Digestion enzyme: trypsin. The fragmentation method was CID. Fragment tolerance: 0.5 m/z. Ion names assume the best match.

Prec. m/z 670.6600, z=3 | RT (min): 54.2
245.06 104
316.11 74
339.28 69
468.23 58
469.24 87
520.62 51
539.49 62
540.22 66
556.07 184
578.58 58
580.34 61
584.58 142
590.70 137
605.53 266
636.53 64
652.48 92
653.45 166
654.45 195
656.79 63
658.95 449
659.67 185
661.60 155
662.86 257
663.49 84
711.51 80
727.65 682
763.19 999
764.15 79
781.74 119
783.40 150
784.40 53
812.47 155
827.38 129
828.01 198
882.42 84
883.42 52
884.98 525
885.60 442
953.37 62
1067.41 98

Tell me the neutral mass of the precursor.
2008.958 Da = 3 × (m/z − 1.00728).

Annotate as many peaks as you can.
580.34 y4, 711.51 y5 +M, 812.47 y6 +T, 520.62 y8++ +NL, 556.07 y9++ +A, 605.53 y10++ +V, 662.86 y11++ +D, 727.65 y12++ +E, 763.19 y13++ +A, 827.38 y14++ +E, 884.98 y15++ +D, 339.28 b3-H2O, 468.23 b4-H2O, 469.24 b4-NH3, 540.22 b5-NH3, 783.40 b7-H2O, 882.42 b8-H2O, 953.37 b9-H2O, 1067.41 b10-H2O, 590.70 b11-H2O++ or y15+++, 784.40 b7-H2O iso1, 883.42 b8-H2O iso1

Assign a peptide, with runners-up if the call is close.
  QIDEAEDVANLTMNKYR [very strong]

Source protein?
Paramyosin (A0A8W8KVL6), residues 127 to 143 (other genes whose proteins hold it: 1).

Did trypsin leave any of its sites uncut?
Cleavage did not occur after K15; the total is 1.

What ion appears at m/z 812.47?
m/z 812.47 is identified as y6, representing the last 6 residues (TMNKYR), charge 1+.